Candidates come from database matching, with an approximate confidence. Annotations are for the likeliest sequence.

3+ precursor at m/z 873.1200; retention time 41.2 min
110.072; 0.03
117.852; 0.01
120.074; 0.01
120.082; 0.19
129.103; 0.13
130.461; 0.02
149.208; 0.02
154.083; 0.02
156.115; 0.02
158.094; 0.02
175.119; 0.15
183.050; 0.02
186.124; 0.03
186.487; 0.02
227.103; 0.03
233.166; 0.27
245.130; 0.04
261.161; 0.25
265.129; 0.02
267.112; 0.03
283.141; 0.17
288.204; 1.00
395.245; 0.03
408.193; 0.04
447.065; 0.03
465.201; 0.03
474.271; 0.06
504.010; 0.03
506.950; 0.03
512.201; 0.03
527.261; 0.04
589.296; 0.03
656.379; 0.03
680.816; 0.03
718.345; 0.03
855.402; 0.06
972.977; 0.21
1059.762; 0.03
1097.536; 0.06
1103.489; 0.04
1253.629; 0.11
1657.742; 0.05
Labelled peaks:
288.204  y2
233.166  a2
261.161  b2
972.977  y16 2+
120.082  imm F
175.119  y1
1253.629  y11
855.402  y7
474.271  y4
1097.536  y9
245.130  internal-PF
408.193  internal-PFY
718.345  y6
589.296  y5
267.112  internal-HE
656.379  b6-NH3
186.124  internal-GK
110.072  imm H
158.094  y1-NH3
Rank 1: FLINGKPFYFHGVNKHEDADIR
Confidence: high
Formula: C122H177N33O32
Precursor mass error: +5.5 ppm
Share of listed intensity explained: 75%
Cleavages seen: 10 of 21
Protein: Beta-glucuronidase (GUSB, P08236)
Organism: Homo sapiens
Neutral mass: 2616.338 Da
Residues whose order the peaks leave open: F1-L2, I3-K6, P7-H11, G12-V13, N14-K15, A19-D20

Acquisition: In terms of species, the sample is from Homo sapiens. How were the ions fragmented? By HCD.